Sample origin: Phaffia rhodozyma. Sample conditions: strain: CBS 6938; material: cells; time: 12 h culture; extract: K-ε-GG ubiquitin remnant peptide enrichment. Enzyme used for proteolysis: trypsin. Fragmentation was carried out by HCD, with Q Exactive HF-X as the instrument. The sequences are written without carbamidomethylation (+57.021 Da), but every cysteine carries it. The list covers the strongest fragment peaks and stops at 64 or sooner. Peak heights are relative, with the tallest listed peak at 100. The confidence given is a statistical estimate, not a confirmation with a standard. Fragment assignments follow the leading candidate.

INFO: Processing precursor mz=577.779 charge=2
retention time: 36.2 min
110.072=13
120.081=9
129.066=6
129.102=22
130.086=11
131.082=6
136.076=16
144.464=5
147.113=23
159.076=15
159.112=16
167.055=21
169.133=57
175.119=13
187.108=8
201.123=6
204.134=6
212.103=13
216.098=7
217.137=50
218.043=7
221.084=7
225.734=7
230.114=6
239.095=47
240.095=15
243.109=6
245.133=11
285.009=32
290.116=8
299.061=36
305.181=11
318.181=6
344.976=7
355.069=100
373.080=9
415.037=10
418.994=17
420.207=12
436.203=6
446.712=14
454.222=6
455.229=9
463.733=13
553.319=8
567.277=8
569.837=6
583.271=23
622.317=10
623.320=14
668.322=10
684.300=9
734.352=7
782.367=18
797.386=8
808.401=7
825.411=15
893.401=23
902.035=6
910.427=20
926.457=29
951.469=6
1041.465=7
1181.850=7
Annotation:
147.113 y1
305.181 y3
420.207 y4
567.277 y5
668.322 y6
782.367 y7
910.427 y8
1041.465 y9
245.133 b2
129.102 y1-H2O
130.086 y1-NH3
201.123 y2-NH3
893.401 y8-NH3
446.712 y8-H2O^2+
217.137 a2
120.081 imm. F
Ranked matches:
1) LMQNTFDSAK - secure
From protein: C-1-tetrahydrofolate synthase, cytoplasmic (A0A0F7SN47) | Protein positions: 302-311 | Observed mass: 1153.543 Da